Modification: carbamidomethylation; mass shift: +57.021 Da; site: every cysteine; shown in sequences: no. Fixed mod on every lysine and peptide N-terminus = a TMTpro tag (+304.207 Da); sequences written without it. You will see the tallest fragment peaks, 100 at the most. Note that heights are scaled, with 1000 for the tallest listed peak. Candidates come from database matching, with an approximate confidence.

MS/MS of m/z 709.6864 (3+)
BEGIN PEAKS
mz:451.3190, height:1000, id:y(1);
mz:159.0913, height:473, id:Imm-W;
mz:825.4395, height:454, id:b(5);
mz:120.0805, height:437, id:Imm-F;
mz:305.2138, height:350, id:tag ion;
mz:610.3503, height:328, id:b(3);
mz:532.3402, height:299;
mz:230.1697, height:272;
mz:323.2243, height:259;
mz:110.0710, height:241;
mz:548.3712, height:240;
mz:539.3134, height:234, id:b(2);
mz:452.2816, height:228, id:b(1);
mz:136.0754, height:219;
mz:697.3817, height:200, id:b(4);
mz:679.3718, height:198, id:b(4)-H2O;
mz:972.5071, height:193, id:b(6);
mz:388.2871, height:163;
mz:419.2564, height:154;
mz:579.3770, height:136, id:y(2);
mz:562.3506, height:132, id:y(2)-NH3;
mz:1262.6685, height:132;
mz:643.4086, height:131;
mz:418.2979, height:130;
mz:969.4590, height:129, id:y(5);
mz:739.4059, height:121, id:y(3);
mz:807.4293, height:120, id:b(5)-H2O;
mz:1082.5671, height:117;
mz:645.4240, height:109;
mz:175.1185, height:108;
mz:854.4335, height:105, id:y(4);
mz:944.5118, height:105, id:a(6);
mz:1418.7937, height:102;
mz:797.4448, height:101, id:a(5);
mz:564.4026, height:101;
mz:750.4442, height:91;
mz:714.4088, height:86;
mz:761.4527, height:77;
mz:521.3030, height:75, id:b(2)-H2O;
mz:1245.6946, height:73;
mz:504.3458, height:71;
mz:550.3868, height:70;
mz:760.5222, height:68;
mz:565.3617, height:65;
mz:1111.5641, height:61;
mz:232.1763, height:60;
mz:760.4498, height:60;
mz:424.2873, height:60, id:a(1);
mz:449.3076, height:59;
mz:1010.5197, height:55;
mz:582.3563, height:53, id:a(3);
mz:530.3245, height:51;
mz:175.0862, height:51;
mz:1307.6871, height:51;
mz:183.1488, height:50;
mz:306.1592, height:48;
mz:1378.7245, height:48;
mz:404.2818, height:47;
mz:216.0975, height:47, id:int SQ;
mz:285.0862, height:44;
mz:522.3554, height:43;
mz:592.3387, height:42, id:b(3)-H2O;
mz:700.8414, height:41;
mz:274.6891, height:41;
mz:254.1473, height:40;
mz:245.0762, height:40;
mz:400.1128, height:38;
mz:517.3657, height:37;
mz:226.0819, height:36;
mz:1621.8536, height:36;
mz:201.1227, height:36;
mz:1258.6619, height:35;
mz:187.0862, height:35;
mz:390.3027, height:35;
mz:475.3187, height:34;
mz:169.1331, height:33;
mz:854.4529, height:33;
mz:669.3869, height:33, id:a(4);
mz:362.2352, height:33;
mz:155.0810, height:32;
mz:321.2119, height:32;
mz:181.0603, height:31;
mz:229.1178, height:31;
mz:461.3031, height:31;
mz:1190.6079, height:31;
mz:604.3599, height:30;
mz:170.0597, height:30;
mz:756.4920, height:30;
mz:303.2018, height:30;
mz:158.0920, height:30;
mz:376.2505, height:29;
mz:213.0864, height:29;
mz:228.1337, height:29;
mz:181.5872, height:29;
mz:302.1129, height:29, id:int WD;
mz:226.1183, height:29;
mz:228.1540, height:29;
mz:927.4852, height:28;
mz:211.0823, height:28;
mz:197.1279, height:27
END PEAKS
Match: FSASQFWDDCQK
Estimated probability: 99%
Monoisotopic mass: 2126.0388 Da
Error: -0.7 ppm
Intensity explained: 50%
Backbone bonds with an ion: 11 of 11
Source protein: Long-chain fatty acid transport protein 3 (Slc27a3, O88561)
Residues: 339-350

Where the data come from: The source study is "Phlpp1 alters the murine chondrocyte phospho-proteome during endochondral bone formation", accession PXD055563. Sample from Mus musculus. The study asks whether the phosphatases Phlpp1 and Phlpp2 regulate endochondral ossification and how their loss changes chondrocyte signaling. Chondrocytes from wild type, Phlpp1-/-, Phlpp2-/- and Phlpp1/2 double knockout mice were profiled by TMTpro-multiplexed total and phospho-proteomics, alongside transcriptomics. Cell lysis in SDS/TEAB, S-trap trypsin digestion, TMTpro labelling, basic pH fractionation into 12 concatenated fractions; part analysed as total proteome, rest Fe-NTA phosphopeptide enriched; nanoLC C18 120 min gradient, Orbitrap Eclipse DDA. Experimental condition: material: chondrocytes; extract: total protein (unenriched); fraction: 10. Proteins were subjected to digestion with trypsin.